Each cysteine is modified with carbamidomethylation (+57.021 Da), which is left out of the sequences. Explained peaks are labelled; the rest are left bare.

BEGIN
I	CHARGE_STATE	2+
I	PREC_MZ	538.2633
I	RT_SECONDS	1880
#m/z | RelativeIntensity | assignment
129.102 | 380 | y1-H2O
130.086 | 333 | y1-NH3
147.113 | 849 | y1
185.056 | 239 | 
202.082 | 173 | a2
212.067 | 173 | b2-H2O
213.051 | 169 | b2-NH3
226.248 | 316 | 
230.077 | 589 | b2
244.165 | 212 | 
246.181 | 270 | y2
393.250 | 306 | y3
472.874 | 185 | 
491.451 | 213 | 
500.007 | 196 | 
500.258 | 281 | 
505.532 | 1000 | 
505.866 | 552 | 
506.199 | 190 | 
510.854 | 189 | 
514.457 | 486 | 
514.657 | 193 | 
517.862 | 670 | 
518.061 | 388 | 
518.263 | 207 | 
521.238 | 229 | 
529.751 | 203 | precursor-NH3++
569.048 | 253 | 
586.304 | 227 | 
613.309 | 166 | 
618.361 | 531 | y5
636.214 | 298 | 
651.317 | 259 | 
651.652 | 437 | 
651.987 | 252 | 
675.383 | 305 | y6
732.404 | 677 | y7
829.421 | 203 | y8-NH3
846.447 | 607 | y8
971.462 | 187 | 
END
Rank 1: DNNGGPQFVK [very high]
Matched intensity: 42%
Bonds covered: 7 of 9
Observed mass: 1074.512 Da
Residues whose order the peaks leave open: D1-N2, P6-Q7

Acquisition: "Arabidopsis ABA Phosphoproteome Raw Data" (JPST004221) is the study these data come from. Taxonomy: Arabidopsis thaliana. The sample: strain: Col-0; genotype: wild type; material: root; treatment: abscisic acid (ABA); dose: 50 µM; time: 0 min; extract: phosphopeptide enrichment (HAMMOC). Protein digestion was performed with trypsin. Peptides were fragmented with HCD and the spectra were recorded on Q Exactive.